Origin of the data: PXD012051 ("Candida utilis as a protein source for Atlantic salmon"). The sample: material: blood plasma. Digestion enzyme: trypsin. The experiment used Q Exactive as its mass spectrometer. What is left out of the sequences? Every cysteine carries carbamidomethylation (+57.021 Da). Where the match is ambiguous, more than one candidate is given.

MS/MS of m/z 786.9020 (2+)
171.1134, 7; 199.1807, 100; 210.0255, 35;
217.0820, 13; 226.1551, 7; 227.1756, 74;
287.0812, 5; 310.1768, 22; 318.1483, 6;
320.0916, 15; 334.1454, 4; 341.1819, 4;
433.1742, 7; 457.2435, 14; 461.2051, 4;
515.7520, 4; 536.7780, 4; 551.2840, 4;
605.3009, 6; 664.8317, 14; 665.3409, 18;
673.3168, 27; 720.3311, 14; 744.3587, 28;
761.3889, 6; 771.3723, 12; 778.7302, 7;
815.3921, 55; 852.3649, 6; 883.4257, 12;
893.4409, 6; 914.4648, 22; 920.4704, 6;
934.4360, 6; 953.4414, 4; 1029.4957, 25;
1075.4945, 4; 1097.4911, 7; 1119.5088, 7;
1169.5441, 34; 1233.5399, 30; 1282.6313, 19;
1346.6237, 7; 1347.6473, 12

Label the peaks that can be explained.
a2+ 199.1807, b2+ 227.1756, y7+ 815.3921, y11-CH4SO+ 1169.5441, y11+ 1233.5399, y6+ 744.3587, y5+ 673.3168, y9+ 1029.4957, y2+ 310.1768, y8+ 914.4648, y12-CH4SO+ 1282.6313, int. GM[Oxidation]D 320.0916, y3+ 457.2435, int. SE 217.0820, y12+ 1346.6237, int. IGM[Oxidation]D 433.1742, int. IG 171.1134, int. IGM[Oxidation] 318.1483

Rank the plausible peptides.
IIIGM[Oxidation]DVAASEFYK (prob. 99%)

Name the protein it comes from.
Beta-enolase (ENO3, B5DGQ7), residues 240 to 253 (shared; other genes: 2).

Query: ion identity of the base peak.
That peak, m/z 199.1807, is a2+: the first 2 residues (II), charge 1+, minus CO.